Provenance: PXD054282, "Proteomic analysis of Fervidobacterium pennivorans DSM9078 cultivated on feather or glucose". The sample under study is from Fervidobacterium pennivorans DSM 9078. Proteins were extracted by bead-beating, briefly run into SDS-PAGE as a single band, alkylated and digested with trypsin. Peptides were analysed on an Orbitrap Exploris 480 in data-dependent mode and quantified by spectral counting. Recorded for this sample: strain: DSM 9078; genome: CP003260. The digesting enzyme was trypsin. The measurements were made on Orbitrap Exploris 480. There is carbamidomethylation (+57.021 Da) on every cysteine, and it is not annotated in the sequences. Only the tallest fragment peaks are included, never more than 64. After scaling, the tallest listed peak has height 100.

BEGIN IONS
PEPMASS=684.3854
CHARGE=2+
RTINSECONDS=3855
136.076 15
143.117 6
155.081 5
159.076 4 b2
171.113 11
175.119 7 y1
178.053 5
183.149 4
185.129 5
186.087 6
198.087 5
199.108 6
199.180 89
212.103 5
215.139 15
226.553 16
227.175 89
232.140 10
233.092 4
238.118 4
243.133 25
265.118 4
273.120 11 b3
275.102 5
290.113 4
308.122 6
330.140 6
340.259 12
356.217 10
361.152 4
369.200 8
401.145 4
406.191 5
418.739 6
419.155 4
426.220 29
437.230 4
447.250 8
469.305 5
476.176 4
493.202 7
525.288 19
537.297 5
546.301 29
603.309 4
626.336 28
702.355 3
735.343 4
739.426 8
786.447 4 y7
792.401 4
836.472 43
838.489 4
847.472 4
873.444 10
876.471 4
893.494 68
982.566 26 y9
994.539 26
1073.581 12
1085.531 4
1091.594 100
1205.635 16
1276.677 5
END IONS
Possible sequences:
#1 ASNLPVQIAAEVR [very weak, 25%]